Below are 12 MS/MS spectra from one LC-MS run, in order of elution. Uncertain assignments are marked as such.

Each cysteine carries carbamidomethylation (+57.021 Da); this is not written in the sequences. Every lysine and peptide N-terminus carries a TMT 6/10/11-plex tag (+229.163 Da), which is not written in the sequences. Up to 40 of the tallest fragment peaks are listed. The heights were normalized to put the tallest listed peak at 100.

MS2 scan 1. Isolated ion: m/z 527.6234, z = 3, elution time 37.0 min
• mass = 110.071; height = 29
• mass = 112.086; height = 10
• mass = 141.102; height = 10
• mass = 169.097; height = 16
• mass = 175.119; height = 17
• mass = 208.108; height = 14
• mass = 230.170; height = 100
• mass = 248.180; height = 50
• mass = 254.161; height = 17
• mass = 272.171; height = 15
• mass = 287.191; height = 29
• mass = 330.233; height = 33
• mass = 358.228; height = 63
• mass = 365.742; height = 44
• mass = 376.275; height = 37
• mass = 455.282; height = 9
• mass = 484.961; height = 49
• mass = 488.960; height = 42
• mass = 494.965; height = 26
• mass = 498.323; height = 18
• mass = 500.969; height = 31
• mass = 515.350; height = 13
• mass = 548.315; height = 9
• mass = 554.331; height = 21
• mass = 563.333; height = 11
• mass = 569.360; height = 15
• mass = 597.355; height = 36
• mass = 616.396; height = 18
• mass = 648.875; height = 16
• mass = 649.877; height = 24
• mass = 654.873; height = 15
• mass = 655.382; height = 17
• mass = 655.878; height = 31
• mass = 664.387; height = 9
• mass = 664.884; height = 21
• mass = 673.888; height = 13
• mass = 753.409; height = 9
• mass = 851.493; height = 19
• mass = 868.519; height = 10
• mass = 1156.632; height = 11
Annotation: [(376.275, "y1+"), (365.742, "y4++"), (287.191, "b1+"), (358.228, "b2+"), (455.282, "b3+"), (597.355, "b5+"), (515.350, "y2-NH3+"), (616.396, "y3-NH3+"), (563.333, "y9-H3PO4++"), (753.409, "b7-H3PO4+"), (330.233, "a2+"), (569.360, "a5+"), (494.965, "precursor-H3PO4+++"), (112.086, "imm R-NH3"), (230.170, "intact tag")]
Likeliest peptide: GAPAASS[+79.9663]PTRK
Probability correct: 0.80
Close rivals: GAPAAS[+79.9663]SPTRK [0.15]
Observed mass: 1579.848 Da

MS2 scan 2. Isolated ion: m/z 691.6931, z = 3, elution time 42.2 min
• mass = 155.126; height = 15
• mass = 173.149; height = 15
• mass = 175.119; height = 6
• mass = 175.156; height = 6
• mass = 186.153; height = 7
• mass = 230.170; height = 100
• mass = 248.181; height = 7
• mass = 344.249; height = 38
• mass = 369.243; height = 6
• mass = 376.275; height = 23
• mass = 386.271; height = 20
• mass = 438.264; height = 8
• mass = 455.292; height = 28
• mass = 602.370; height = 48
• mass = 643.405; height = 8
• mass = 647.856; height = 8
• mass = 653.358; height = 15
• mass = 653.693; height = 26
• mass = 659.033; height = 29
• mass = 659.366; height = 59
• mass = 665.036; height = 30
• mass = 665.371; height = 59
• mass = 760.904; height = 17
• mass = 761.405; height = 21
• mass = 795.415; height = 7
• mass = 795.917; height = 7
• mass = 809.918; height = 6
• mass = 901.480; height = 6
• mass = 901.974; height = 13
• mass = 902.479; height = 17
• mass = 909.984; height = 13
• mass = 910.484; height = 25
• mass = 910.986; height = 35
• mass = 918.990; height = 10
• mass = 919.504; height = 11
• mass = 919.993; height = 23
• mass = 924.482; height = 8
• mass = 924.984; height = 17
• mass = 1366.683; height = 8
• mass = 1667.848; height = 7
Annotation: [(376.275, "y1+"), (602.370, "y3+"), (386.271, "b1+"), (455.292, "b2-H3PO4+"), (230.170, "intact tag")]
Likeliest peptide: RS[+79.9663]PESCSKPEK picked at isotope +1
Probability correct: 0.45
Close rivals: anything else [0.55]
Observed mass: 2072.057 Da (M+1 peak)

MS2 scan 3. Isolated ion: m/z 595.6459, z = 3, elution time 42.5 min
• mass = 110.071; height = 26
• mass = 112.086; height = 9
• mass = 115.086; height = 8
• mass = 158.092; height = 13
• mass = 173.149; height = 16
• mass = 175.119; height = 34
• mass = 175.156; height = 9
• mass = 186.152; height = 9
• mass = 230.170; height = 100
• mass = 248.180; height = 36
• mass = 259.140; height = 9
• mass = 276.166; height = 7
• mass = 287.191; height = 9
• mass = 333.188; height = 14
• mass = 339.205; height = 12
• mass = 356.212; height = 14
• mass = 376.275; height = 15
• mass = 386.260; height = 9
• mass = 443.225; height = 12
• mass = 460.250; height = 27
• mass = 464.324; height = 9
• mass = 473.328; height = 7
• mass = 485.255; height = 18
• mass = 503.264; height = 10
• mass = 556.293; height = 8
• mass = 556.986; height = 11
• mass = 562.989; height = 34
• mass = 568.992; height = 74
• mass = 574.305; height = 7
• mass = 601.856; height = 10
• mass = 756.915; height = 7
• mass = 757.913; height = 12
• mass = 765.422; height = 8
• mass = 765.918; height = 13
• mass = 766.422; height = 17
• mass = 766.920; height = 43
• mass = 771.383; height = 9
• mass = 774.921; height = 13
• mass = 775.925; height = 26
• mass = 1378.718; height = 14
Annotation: [(175.119, "y1+"), (276.166, "y2+"), (460.250, "y4+"), (601.856, "y9++"), (287.191, "b1+"), (158.092, "y1-NH3+"), (259.140, "y2-NH3+"), (443.225, "y4-NH3+"), (356.212, "b2-H3PO4+"), (485.255, "b3-H3PO4+"), (556.293, "b4-H3PO4+"), (771.383, "b6-H3PO4+"), (562.989, "precursor-H3PO4+++"), (112.086, "imm R-NH3"), (230.170, "intact tag")]
Likeliest peptide: GS[+79.9663]EAQSVKPSTR
Probability correct: 0.65
Close rivals: GSEAQS[+79.9663]VKPSTR [0.30]
Observed mass: 1783.916 Da

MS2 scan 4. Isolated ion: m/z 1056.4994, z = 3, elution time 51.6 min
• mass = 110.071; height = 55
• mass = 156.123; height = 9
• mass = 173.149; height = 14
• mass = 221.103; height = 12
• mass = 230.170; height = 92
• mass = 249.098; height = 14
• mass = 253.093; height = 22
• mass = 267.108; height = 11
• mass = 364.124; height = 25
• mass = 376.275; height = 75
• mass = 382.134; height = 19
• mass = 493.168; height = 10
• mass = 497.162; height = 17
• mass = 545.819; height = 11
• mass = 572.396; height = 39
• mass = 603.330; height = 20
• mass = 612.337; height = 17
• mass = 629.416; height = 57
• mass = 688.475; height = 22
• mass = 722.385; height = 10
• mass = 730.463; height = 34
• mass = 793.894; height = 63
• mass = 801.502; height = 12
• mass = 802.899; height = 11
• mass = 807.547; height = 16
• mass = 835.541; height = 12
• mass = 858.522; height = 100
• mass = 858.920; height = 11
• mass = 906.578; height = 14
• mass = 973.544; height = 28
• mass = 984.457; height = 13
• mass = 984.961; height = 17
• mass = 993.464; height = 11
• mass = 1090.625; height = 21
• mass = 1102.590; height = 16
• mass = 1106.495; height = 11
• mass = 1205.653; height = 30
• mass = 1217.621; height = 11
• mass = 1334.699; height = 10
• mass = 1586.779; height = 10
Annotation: [(376.275, "y1+"), (572.396, "y3+"), (629.416, "y4+"), (730.463, "y5+"), (801.502, "y6+"), (858.522, "y7+"), (688.475, "b2+"), (835.541, "b3+"), (906.578, "b4+"), (1090.625, "b6-H3PO4+"), (545.819, "b6-H3PO4++"), (1205.653, "b7-H3PO4+"), (603.330, "b7-H3PO4++"), (1334.699, "b8-H3PO4+"), (1586.779, "b10-H3PO4+"), (793.894, "b10-H3PO4++"), (984.457, "b13-H3PO4++"), (807.547, "a3+"), (249.098, "int(EH-H2O)"), (253.093, "int(HD)"), (267.108, "int(EH)"), (364.124, "int(DEH-H2O)"), (382.134, "int(DEH)"), (497.162, "int(DDEH)"), (110.071, "imm H"), (230.170, "intact tag"), (984.961, "b13-H3PO4++ M+1")]
Likeliest peptide: TKFAS[+79.9663]DDEHDEHDENGATGPVK picked at isotope +1
Probability correct: 0.99
Observed mass: 3166.476 Da (M+1 peak)
Residues whose order the peaks leave open: T1-K2, S5-N15, P20-V21

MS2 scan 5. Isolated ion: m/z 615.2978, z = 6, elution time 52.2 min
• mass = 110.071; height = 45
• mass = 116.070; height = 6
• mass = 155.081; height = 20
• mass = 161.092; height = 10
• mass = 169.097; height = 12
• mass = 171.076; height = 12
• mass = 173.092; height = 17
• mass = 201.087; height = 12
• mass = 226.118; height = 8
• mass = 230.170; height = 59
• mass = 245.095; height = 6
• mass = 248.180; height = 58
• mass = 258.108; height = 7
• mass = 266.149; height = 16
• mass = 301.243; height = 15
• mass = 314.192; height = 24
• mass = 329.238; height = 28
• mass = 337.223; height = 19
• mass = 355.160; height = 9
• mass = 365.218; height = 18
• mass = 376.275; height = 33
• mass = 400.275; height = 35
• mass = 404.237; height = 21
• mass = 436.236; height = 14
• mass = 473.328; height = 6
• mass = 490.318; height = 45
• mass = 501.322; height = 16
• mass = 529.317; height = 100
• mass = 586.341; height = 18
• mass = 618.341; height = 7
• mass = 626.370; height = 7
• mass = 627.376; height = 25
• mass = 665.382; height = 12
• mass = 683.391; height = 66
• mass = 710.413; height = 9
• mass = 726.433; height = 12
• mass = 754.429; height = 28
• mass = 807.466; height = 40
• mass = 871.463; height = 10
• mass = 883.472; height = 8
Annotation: [(376.275, "y1+"), (490.318, "y2+"), (627.376, "y3+"), (314.192, "y3++"), (871.463, "y5+"), (436.236, "y5++"), (618.341, "y9++"), (710.413, "y4-CH4SO+"), (807.466, "y5-CH4SO+"), (404.237, "y5-CH4SO++"), (586.341, "y9-CH4SO++"), (226.118, "int(PGA)"), (258.108, "int(GAE)"), (266.149, "int(PPA)"), (355.160, "int(AEPG)"), (365.218, "int(PPAV)"), (110.071, "imm H"), (230.170, "intact tag")]
Likeliest peptide: ARVAEPGAEATSSTGEES[+79.9663]GSEHPPAVPM[+15.9949]HNK picked at isotope +2
Probability correct: 0.10
Close rivals: ARVAEPGAEATS[+79.9663]STGEESGSEHPPAVPM[+15.9949]HNK picked at isotope +2 [0.10]; ARVAEPGAEATSSTGEESGS[+79.9663]EHPPAVPM[+15.9949]HNK picked at isotope +2 [0.10]; ARVAEPGAEATSS[+79.9663]TGEESGSEHPPAVPM[+15.9949]HNK picked at isotope +2 [0.10]; anything else [0.60]
Observed mass: 3685.743 Da (M+2 peak)

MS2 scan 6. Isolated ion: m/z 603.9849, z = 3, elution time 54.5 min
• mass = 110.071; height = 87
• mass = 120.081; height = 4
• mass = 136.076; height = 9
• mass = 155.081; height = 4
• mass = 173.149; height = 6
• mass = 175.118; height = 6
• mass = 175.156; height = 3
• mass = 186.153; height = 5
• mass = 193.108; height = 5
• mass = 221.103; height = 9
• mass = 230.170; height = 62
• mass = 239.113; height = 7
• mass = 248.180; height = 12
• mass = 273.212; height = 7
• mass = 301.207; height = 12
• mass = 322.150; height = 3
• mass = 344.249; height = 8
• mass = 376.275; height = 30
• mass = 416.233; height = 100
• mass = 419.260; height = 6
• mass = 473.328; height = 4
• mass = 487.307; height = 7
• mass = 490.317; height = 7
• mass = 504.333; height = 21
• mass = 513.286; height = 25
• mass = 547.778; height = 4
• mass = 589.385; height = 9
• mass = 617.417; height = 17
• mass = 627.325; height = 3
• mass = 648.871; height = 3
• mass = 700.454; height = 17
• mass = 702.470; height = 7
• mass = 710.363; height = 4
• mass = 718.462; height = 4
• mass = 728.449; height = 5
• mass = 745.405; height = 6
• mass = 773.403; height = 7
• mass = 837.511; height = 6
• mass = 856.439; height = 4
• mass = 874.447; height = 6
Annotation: [(376.275, "y1+"), (504.333, "y2+"), (617.417, "y3+"), (301.207, "b1+"), (416.233, "b2+"), (513.286, "b3+"), (773.403, "b5+"), (874.447, "b6+"), (487.307, "y2-NH3+"), (700.454, "y4-H3PO4+"), (837.511, "y5-H3PO4+"), (419.260, "y5-H3PO4++"), (856.439, "b6-H2O+"), (547.778, "b8-H3PO4++"), (273.212, "a1+"), (745.405, "a5+"), (221.103, "int(TH-H2O)"), (239.113, "int(TH)"), (110.071, "imm H"), (136.076, "imm Y"), (230.170, "intact tag")]
Likeliest peptide: ADPPYTHT[+79.9663]IQK picked at isotope +1
Probability correct: 0.98
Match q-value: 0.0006
Observed mass: 1808.933 Da (M+1 peak)
Residues whose order the peaks leave open: P4-Y5, H7-T8

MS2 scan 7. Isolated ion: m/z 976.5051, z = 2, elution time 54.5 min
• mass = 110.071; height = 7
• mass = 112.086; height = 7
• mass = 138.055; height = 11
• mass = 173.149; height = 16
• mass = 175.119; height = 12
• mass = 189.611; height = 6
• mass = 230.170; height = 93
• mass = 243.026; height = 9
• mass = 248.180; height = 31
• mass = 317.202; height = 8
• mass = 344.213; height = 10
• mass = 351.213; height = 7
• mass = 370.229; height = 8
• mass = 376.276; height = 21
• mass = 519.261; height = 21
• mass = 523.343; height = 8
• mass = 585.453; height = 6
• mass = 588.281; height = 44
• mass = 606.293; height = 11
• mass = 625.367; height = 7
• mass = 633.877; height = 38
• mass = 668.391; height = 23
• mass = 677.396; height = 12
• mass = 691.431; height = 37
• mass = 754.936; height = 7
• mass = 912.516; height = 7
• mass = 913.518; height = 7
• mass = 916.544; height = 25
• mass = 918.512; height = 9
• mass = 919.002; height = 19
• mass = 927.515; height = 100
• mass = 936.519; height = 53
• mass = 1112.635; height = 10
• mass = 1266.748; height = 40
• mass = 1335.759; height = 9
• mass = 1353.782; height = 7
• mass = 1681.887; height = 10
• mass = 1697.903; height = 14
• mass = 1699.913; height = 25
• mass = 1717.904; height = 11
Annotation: [(376.276, "y1+"), (523.343, "y2+"), (691.431, "y4+"), (916.544, "y6+"), (1266.748, "y9+"), (633.877, "y9++"), (317.202, "b1+"), (519.261, "b3+"), (625.367, "y9-NH3++"), (668.391, "y10-H3PO4++"), (588.281, "b4-H3PO4+"), (927.515, "precursor-H3PO4++"), (351.213, "int(PPR)"), (112.086, "imm R-NH3"), (230.170, "intact tag")]
Likeliest peptide: SSDS[+79.9663]PPRPQPAFK
Probability correct: 0.99
Observed mass: 1950.996 Da
Residues whose order the peaks leave open: S2-D3, P5-R7, P8-Q9, P10-A11

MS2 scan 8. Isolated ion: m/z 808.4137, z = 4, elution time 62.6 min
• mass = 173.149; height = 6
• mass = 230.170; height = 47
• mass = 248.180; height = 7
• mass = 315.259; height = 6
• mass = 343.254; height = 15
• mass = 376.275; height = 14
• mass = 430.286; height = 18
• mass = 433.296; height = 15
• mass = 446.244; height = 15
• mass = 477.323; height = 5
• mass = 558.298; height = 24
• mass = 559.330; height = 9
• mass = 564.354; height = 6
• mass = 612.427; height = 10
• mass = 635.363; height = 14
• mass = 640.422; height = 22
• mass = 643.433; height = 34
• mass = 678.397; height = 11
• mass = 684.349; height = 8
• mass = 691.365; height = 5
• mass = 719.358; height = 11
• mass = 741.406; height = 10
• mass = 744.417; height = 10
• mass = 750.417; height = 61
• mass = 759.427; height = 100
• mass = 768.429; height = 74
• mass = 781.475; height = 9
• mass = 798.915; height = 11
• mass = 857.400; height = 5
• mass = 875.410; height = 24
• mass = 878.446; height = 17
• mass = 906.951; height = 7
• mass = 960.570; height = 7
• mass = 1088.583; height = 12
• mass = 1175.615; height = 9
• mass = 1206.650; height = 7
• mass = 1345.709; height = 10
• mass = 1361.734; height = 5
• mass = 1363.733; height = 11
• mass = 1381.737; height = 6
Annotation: [(376.275, "y1+"), (433.296, "y2+"), (446.244, "b2+"), (559.330, "b3+"), (719.358, "b4+"), (875.410, "b6-H3PO4+"), (750.417, "b10-H3PO4++"), (691.365, "a4+"), (230.170, "intact tag")]
Likeliest peptide: SELCSS[+79.9663]PLGKRPLNELMESEGK picked at isotope +2
Probability correct: 0.50
Close rivals: SELCS[+79.9663]SPLGKRPLNELMESEGK picked at isotope +2 [0.15]; SELCSSPLGKRPLNELMES[+79.9663]EGK picked at isotope +2 [0.10]; SELCSSPLGKRPLN[+0.9840]ELMES[+79.9663]EGK picked at isotope +1 [0.10]
Observed mass: 3229.626 Da (M+2 peak)

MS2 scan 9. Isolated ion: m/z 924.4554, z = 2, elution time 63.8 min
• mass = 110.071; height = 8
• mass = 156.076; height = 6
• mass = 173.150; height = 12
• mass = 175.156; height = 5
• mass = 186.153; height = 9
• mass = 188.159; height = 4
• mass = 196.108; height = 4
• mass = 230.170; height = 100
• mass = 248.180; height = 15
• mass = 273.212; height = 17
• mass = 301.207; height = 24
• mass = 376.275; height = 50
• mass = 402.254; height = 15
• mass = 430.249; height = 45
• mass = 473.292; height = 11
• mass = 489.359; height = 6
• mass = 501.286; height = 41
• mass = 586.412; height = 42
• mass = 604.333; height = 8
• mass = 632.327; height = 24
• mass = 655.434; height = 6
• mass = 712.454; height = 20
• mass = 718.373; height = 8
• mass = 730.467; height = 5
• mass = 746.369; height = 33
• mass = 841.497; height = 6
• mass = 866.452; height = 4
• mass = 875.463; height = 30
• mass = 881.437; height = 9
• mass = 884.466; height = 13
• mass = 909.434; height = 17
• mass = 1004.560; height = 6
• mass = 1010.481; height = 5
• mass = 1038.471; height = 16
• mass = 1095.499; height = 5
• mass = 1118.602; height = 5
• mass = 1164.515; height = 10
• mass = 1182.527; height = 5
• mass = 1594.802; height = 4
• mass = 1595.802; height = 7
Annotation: [(376.275, "y1+"), (489.359, "y2+"), (586.412, "y3+"), (301.207, "b1+"), (430.249, "b2+"), (501.286, "b3+"), (632.327, "b4+"), (746.369, "b5+"), (909.434, "b6+"), (1038.471, "b7+"), (1095.499, "b8+"), (655.434, "y4-H3PO4+"), (712.454, "y5-H3PO4+"), (841.497, "y6-H3PO4+"), (1004.560, "y7-H3PO4+"), (1118.602, "y8-H3PO4+"), (1164.515, "b9-H3PO4+"), (273.212, "a1+"), (402.254, "a2+"), (473.292, "a3+"), (604.333, "a4+"), (718.373, "a5+"), (881.437, "a6+"), (1010.481, "a7+"), (875.463, "precursor-H3PO4++"), (230.170, "intact tag")]
Likeliest peptide: AEAMNYEGS[+79.9663]PIK
Probability correct: 0.99
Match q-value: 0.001
Observed mass: 1846.896 Da
Residues whose order the peaks leave open: none

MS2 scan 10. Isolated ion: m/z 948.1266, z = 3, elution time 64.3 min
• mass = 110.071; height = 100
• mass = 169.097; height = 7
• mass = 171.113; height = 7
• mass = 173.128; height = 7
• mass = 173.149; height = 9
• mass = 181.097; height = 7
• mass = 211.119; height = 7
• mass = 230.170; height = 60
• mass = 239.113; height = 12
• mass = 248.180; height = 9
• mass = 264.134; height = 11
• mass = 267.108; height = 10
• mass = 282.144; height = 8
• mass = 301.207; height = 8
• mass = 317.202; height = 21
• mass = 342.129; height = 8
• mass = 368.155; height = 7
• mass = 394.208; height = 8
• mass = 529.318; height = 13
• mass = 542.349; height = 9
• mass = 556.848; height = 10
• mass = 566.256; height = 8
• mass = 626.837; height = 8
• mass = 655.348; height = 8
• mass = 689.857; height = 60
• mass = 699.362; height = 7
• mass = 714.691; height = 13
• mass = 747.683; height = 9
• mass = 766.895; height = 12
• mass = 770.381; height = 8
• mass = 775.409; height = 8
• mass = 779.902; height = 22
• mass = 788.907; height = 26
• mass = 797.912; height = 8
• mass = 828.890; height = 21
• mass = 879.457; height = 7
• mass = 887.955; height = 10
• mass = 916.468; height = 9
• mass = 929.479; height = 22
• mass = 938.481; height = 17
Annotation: [(317.202, "b1+"), (394.208, "b5++"), (626.837, "b10++"), (655.348, "b11++"), (770.381, "b5-NH3+"), (689.857, "b12-H3PO4++"), (788.907, "b14-H3PO4++"), (828.890, "b14-H2O++"), (887.955, "b16-H3PO4++"), (938.481, "b17-H3PO4++"), (211.119, "int(TH-CO)"), (239.113, "int(TH)"), (267.108, "int(HE)"), (368.155, "int(THE)"), (566.256, "int(PTTHE)"), (110.071, "imm H"), (230.170, "intact tag")]
Likeliest peptide: SPGCRPLPSAGS[+79.9663]PTPTTHEIVTVGD
Probability correct: 0.75
Close rivals: anything else [0.25]
Observed mass: 2841.358 Da

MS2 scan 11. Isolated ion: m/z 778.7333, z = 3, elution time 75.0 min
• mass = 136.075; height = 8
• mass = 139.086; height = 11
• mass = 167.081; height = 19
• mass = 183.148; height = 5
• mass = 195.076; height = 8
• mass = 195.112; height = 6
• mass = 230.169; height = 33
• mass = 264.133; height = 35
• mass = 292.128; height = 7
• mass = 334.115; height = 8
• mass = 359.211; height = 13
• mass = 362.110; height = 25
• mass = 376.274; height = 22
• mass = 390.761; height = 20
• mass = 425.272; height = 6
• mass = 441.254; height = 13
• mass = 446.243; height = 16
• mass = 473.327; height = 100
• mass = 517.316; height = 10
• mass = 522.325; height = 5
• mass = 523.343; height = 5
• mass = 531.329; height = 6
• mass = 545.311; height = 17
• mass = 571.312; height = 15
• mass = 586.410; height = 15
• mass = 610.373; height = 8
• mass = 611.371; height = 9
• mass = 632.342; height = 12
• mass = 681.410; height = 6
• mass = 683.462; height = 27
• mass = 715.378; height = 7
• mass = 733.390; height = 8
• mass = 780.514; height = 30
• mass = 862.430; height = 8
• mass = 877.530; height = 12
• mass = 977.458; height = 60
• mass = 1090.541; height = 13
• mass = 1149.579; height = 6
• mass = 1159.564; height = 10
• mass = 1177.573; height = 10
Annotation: [(376.274, "y1+"), (523.343, "y2+"), (610.373, "y3+"), (681.410, "y4+"), (359.211, "b1+"), (611.371, "b3-NH3+"), (441.254, "b6-H3PO4++"), (136.075, "imm Y"), (230.169, "intact tag")]
Likeliest peptide: ERLPSS[+79.9663]PVYEDAASFK
Probability correct: 0.75
Close rivals: ERLPS[+79.9663]SPVYEDAASFK [0.15]
Observed mass: 2333.178 Da

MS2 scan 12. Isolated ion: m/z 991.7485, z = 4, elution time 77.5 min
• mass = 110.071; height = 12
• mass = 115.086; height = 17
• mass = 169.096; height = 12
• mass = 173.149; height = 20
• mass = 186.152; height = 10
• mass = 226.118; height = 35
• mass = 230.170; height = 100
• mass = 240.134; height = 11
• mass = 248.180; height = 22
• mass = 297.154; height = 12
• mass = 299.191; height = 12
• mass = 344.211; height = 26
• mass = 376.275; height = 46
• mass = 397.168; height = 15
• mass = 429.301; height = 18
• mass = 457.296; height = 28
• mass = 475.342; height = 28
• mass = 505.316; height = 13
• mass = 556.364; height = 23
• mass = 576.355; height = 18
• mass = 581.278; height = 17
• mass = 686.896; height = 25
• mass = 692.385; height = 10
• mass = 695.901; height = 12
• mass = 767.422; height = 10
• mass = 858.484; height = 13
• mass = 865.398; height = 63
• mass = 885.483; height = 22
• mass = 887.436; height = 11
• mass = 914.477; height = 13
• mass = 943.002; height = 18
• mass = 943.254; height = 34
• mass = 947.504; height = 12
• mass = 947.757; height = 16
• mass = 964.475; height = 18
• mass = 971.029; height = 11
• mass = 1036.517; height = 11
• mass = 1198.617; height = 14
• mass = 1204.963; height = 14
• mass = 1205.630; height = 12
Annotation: [(376.275, "y1+"), (475.342, "y2+"), (344.211, "b1+"), (457.296, "b2+"), (556.364, "b3+"), (885.483, "b6+"), (695.901, "y9-H3PO4++"), (429.301, "a2+"), (230.170, "intact tag")]
Likeliest peptide: NIVVDDIT[+79.9663]EQKPEPQDDGKSTES[+79.9663]DVK picked at isotope +1
Probability correct: 0.45
Close rivals: NIVVDDIT[+79.9663]EQKPEPQDDGKS[+79.9663]TESDVK picked at isotope +1 [0.20]; NIVVDDIT[+79.9663]EQKPEPQDDGKST[+79.9663]ESDVK picked at isotope +1 [0.20]; anything else [0.15]
Observed mass: 3962.965 Da (M+1 peak)

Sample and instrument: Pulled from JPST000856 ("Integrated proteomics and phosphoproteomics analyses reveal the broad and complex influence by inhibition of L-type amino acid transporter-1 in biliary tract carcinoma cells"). Origin (species): Homo sapiens. Sample details: strain: HuCCT1; material: biliary tract cancer cells; extract: IMAC phosphopeptide enrichment. Digest: trypsin. Measured on Q Exactive.